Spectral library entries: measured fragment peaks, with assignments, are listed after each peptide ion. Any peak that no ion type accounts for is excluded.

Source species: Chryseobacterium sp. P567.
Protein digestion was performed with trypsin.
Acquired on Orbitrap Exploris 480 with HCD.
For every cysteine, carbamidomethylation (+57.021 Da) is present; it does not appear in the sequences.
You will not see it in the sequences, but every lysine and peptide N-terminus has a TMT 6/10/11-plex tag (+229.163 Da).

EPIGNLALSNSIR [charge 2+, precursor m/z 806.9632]
158.092|28 [y1-NH3], 175.119|191 [y1], 183.149|81 [internal PI-CO], 211.144|26 [internal PI], 230.170|448 [tag ion], 271.177|27 [y2-NH3], 288.202|28 [y2], 331.217|425 [a1], 358.208|36 [y3-NH3], 359.212|710 [b1]
375.234|27 [y3], 382.208|29 [internal PIGN], 456.265|69 [b2], 472.252|26 [y4-NH3], 489.277|24 [y4], 495.292|21 [internal PIGNL], 541.354|59 [a3], 566.328|23 [internal PIGNLA], 569.348|71 [b3], 576.310|45 [y5]
626.371|33 [b4], 627.862|44 [y12^2], 689.393|56 [y6], 740.412|131 [b5], 760.430|99 [y7], 797.959|124 [prec-H2O^2], 825.504|26 [a6], 853.496|78 [b6], 873.513|54 [y8], 924.533|157 [b7]
987.557|50 [y9], 1037.617|78 [b8], 1044.578|238 [y10], 1124.648|33 [b9], 1157.664|63 [y11], 1236.710|47 [y12-H2O], 1237.695|63 [y12-NH3], 1254.714|1000 [y12], 1325.726|33 [b11]
Confidence: 0.99

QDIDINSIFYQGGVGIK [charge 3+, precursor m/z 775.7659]
120.081|384 [imm F], 136.076|474 [imm Y], 173.128|36 [internal SI-CO], 186.087|63 [internal QG], 201.123|35 [internal SI], 228.134|46 [internal IN], 230.170|166 [tag ion], 243.109|40 [internal QGG], 283.144|177 [internal FY-CO], 292.129|112 [internal YQ]
311.140|53 [internal FY], 349.150|32 [internal YQG], 358.229|55 [b1], 376.276|670 [y1], 473.256|146 [b2], 489.360|207 [y2], 546.381|1000 [y3], 586.340|143 [b3], 645.450|141 [y4], 701.367|734 [b4]
702.471|249 [y5], 759.492|711 [y6], 814.449|405 [b5], 870.524|127 [y7-NH3], 887.551|171 [y7], 928.492|260 [b6], 987.530|63 [a7], 997.514|529 [b7-H2O], 1015.524|507 [b7], 1050.614|149 [y8]
1100.614|75 [a8], 1110.599|184 [b8-H2O], 1128.608|259 [b8], 1197.686|94 [y9], 1247.680|29 [a9], 1275.679|183 [b9], 1438.738|32 [b10]
Confidence: 0.99